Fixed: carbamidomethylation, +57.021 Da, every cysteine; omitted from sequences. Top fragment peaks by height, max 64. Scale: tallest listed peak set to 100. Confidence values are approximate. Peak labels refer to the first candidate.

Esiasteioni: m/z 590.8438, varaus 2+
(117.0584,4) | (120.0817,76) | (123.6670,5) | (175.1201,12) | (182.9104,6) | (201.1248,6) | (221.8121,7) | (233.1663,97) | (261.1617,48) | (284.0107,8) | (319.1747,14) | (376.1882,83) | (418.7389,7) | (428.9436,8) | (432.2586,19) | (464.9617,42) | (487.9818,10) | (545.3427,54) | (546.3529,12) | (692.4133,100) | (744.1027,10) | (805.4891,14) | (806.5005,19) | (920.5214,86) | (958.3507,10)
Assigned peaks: 175.1201: y1; 319.1747: y3; 432.2586: y4; 545.3427: y5; 692.4133: y6; 805.4891: y7; 920.5214: y8; 261.1617: b2; 376.1882: b3; 233.1663: a2; 120.0817: imm F
Leading candidate: LFDIFLLGSR
Confidence: secure, 99%
Modifications: none; Formula: C57H89N13O14; Theoretical neutral mass: 1179.6652 Da; Precursor mass error: +6.6 ppm; Source protein: piRNA biogenesis protein EXD1 (EXD1, Q8NHP7); Residues: 129-138; Stretches of unproven order: L1-F2, G8-S9

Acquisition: The sample was prepared from Homo sapiens. MS2 fragmentation method: HCD.